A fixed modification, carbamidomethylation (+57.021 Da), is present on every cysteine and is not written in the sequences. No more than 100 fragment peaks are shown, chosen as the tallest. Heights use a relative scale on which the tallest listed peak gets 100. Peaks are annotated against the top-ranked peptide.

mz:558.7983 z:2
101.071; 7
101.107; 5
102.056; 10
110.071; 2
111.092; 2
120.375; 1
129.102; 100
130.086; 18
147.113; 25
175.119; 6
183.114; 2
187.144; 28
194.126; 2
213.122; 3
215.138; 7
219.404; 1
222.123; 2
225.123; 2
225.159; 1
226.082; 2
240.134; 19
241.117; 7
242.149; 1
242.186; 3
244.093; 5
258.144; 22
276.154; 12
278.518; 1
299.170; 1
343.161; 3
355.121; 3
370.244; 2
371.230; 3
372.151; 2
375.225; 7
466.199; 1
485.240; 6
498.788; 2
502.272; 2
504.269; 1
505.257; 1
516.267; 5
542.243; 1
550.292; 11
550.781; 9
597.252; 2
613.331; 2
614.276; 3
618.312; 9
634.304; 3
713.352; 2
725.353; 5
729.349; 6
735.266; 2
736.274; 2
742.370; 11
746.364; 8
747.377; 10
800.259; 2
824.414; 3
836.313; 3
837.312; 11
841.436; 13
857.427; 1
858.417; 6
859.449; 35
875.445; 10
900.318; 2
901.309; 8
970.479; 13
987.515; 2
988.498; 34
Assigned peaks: 147.113 (y1 +K) | 276.154 (y2 +E) | 504.269 (y4 +LD) | 746.364 (y6 +NQ) | 859.449 (y7 +L) | 988.498 (y8 +E) | 258.144 (b2 +KE) | 371.230 (b3 +L) | 613.331 (b5 +NQ) | 841.436 (b7 +LD) | 970.479 (b8 +E) | 129.102 (y1-H2O) | 130.086 (y1-NH3) | 729.349 (y6-NH3) | 240.134 (b2-H2O) | 241.117 (b2-NH3) | 824.414 (b7-NH3) | 101.107 (a1) | 550.292 (precursor-NH3++) | 242.149 (int QL) | 101.071 (immonium Q) | 102.056 (immonium E)
Assignment: KELNQLDEK
Certainty: 0.30
Other candidates: KELNQLEDK (prob. 0.20); KELNQELDK (prob. 0.20)
These differ by one swap of neighbours.
Measured neutral mass: 1115.582 Da

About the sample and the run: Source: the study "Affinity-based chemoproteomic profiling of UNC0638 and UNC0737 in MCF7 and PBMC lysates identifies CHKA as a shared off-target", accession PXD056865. The sample analysed here came from Homo sapiens. The sample: strain: peripheral blood mononuclear cells; material: whole cell lysate; extract: affinity pull-down on immobilised UNC0965 (biotinylated UNC0638). Proteolytic enzyme: trypsin. These spectra were measured on Q Exactive. Multiply charged fragments may be listed at their singly charged m/z, since the data were charge-deconvoluted.